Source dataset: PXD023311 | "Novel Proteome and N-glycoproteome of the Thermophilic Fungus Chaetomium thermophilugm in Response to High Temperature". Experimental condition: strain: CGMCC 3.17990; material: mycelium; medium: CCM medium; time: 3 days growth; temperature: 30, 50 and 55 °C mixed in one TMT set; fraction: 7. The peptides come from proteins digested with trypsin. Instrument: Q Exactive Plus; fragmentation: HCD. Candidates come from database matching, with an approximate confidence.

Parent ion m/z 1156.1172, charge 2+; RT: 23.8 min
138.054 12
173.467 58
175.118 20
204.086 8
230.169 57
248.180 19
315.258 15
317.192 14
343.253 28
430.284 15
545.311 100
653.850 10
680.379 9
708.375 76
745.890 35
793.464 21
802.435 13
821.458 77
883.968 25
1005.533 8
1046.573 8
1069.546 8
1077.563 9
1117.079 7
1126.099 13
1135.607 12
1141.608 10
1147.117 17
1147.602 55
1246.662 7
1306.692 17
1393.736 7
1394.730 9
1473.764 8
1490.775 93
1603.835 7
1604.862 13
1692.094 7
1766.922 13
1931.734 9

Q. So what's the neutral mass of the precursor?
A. Taking the proton mass 1.00728 off the m/z and then multiplying by 2 gives 2310.220 Da.

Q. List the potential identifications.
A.
1. (tmt)-LSDYLPSPYK(tmt)NEEAAR	firm, 99%

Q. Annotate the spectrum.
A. {"y1": 175.118, "cleaved tag": 230.169, "a1": 315.258, "y3": 317.192, "b1": 343.253, "b2": 430.284, "b3": 545.311, "y9++": 653.850, "a4": 680.379, "b4": 708.375, "y11++": 745.890, "a5": 793.464, "y12++": 802.435, "b5": 821.458, "y13++": 883.968, "b7": 1005.533, "y7": 1046.573, "prec-H2O++": 1147.117, "prec-NH3++": 1147.602, "y9": 1306.692, "y11": 1490.775, "y13": 1766.922}